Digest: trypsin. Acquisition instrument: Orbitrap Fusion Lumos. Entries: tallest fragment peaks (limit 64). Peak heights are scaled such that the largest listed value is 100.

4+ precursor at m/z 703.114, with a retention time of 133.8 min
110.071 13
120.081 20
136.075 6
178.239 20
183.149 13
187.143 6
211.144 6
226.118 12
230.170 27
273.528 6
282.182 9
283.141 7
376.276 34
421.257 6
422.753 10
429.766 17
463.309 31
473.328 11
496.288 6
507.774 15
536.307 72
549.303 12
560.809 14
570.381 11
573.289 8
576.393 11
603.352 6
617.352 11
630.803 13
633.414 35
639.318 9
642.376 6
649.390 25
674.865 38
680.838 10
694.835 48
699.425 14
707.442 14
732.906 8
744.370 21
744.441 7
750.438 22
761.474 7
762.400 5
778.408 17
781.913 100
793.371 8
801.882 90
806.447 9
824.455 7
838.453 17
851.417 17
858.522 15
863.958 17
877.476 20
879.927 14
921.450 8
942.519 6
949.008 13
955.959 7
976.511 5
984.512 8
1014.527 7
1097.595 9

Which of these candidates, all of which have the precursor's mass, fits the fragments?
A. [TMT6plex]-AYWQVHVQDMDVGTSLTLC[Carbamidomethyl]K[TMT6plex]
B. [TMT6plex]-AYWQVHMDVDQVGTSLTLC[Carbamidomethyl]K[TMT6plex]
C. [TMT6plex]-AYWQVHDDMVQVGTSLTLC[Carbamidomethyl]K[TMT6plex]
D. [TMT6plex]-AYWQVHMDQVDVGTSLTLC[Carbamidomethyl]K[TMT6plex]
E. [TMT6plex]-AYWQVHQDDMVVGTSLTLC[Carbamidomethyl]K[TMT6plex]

D, that is, [TMT6plex]-AYWQVHMDQVDVGTSLTLC[Carbamidomethyl]K[TMT6plex]. Count the b and y ions that match: 12 for A, 13 for B, 11 for C, 15 for D and 11 for E.

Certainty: 99%
Peaks accounted for: 376.276 (y1), 536.307 (y2), 649.390 (y3), 750.438 (y4), 778.408 (b4), 877.476 (b5), 1014.527 (b6), 507.774 (b6^2), 573.289 (b7^2), 630.803 (b8^2), 694.835 (b9^2), 744.370 (b10^2), 801.882 (b11^2), 851.417 (b12^2), 879.927 (b13^2), 793.371 (b11-NH3^2), 921.450 (b14-H2O^2), 110.071 (immonium H), 136.075 (immonium Y), 230.170 (intact tag)
Probably co-isolated: [TMT6plex]-QLVHHFEIDVDIFEPQGISK[TMT6plex], charge 4, m/z 703.14; its peaks: 463.309 (y2), 570.381 (b3), 576.393 (y3), 633.414 (y4), 707.442 (b4), 761.474 (y5), 858.522 (y6)